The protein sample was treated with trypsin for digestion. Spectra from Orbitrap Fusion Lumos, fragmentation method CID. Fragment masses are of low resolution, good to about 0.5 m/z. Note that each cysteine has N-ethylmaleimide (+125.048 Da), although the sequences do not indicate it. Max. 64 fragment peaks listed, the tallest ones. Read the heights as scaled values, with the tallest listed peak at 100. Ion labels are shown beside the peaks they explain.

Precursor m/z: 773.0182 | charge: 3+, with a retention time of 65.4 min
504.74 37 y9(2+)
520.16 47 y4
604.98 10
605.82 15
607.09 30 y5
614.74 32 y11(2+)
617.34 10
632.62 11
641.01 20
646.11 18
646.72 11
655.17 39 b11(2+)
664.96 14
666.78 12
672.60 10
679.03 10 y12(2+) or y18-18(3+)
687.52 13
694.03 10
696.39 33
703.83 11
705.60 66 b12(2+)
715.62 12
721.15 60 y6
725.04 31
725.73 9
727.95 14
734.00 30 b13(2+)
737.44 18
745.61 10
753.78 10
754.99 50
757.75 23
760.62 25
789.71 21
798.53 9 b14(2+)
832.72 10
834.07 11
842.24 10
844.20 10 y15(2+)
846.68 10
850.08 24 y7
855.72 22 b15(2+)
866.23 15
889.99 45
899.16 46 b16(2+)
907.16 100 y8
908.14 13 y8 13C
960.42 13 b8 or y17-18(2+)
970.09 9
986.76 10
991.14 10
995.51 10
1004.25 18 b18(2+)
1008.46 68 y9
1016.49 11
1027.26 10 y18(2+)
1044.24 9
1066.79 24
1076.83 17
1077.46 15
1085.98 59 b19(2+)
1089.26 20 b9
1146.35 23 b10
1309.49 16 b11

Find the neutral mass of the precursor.
M = (m/z − 1.00728) × 3 = 2316.033 Da.

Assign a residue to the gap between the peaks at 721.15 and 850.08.
Measured gap 128.93 versus residue mass 129.04: a match to glutamate (E).

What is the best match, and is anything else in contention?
{"TYDLHGSWEGYTGENSPLYK": "99%"}

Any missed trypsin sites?
It has none.